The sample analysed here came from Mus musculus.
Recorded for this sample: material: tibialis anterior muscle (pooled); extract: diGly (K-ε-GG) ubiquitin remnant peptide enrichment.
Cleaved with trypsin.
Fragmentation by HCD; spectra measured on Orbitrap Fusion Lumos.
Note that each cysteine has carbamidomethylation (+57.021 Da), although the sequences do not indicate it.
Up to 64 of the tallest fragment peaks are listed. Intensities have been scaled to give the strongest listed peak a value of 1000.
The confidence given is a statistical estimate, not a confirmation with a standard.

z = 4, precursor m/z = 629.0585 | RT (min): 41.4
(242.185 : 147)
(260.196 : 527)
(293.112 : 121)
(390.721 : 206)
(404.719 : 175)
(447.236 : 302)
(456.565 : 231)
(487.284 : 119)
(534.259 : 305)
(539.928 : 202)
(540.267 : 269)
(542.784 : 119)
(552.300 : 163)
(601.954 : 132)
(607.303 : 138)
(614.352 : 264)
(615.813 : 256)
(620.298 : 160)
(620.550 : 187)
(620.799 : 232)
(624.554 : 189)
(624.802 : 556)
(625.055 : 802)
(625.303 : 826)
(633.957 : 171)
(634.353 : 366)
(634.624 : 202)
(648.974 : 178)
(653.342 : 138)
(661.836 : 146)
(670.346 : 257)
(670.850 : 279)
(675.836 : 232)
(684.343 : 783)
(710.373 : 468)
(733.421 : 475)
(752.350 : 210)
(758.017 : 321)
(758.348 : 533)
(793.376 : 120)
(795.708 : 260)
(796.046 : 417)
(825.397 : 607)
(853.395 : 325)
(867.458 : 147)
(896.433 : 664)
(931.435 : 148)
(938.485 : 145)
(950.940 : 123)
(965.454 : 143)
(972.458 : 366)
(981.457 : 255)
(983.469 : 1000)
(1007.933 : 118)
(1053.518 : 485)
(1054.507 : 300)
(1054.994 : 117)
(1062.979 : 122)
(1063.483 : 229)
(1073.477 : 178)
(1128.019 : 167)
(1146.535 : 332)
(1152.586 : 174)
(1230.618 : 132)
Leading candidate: KLKEN[+0.9840]GHFQFHYSADGTYELK
Certainty: 0.90
Mods: deamidation on N5 | Molecular formula: C115H165N29O35 | Theoretical neutral mass: 2512.2023 Da | Intensity explained: 70% | Cleavages seen: 15 of 20 | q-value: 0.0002 | From protein: Titin (Ttn, A2ASS6) | Protein's organism: Mus musculus | Precursor neutral mass: 2512.205 Da | Order not fixed by the main ion series: K3-E4, G6-H7, F8-F10, L20-K21
Peak assignments:
(242.185 : 147) "b2+"
(260.196 : 527) "y2+"
(293.112 : 121) "YE internal"
(390.721 : 206) "?"
(404.719 : 175) "b7++"
(447.236 : 302) "?"
(456.565 : 231) "b11+++"
(487.284 : 119) "?"
(534.259 : 305) "?"
(539.928 : 202) "b13+++"
(540.267 : 269) "b13+++ M+1"
(542.784 : 119) "?"
(552.300 : 163) "y4+"
(601.954 : 132) "b15+++"
(607.303 : 138) "b10-NH3++"
(614.352 : 264) "b5+"
(615.813 : 256) "b10++"
(620.298 : 160) "?"
(620.550 : 187) "?"
(620.799 : 232) "?"
(624.554 : 189) "precursor-H2O++++"
(624.802 : 556) "precursor-NH3++++"
(625.055 : 802) "precursor-NH3++++ M+1"
(625.303 : 826) "precursor-NH3++++ M+2"
(633.957 : 171) "y16+++"
(634.353 : 366) "?"
(634.624 : 202) "?"
(648.974 : 178) "?"
(653.342 : 138) "y5+"
(661.836 : 146) "?"
(670.346 : 257) "?"
(670.850 : 279) "?"
(675.836 : 232) "b11-NH3++"
(684.343 : 783) "b11++"
(710.373 : 468) "y6+"
(733.421 : 475) "?"
(752.350 : 210) "?"
(758.017 : 321) "y19+++"
(758.348 : 533) "y19+++ M+1"
(793.376 : 120) "?"
(795.708 : 260) "y20+++"
(796.046 : 417) "y20+++ M+1"
(825.397 : 607) "y7+"
(853.395 : 325) "y14++"
(867.458 : 147) "?"
(896.433 : 664) "y8+"
(931.435 : 148) "?"
(938.485 : 145) "b8-NH3+"
(950.940 : 123) "?"
(965.454 : 143) "y9-H2O+"
(972.458 : 366) "b17-H2O++"
(981.457 : 255) "b17++"
(983.469 : 1000) "y9+"
(1007.933 : 118) "y17++"
(1053.518 : 485) "?"
(1054.507 : 300) "?"
(1054.994 : 117) "?"
(1062.979 : 122) "b18++"
(1063.483 : 229) "y18-H2O++"
(1073.477 : 178) "?"
(1128.019 : 167) "y19-NH3++"
(1146.535 : 332) "y10+"
(1152.586 : 174) "?"
(1230.618 : 132) "b10+"